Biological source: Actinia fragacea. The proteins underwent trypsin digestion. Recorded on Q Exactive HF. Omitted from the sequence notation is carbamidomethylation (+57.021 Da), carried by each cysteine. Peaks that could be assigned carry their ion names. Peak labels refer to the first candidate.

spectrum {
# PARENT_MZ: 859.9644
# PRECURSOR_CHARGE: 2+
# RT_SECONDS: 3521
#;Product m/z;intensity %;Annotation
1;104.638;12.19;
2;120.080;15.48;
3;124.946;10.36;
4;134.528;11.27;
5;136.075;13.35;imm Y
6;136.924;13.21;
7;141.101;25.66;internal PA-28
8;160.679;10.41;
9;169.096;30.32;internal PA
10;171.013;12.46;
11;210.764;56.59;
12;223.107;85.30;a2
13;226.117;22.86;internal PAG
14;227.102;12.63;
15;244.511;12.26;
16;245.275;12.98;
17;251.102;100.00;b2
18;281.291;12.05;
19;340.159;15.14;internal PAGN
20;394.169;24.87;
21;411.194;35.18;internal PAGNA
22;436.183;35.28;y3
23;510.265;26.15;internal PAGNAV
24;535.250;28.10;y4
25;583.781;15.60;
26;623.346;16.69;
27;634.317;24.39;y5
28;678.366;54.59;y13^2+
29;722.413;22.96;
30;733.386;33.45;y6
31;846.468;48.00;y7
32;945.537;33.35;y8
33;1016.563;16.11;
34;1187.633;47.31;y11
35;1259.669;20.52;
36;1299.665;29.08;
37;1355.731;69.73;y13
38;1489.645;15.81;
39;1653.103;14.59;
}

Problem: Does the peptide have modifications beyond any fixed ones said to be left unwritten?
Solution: None.

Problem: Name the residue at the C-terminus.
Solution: K, lysine.

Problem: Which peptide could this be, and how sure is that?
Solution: SYLPAGNAVIVVVCEK, probability 99%

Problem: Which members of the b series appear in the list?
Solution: b2.

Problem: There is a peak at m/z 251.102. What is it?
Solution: m/z 251.102 represents b2, namely the first 2 residues (SY), charge 1+.

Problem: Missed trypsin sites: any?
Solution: No missed sites.

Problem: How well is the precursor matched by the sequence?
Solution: +4.0 ppm, based on a calculated m/z of 859.9609.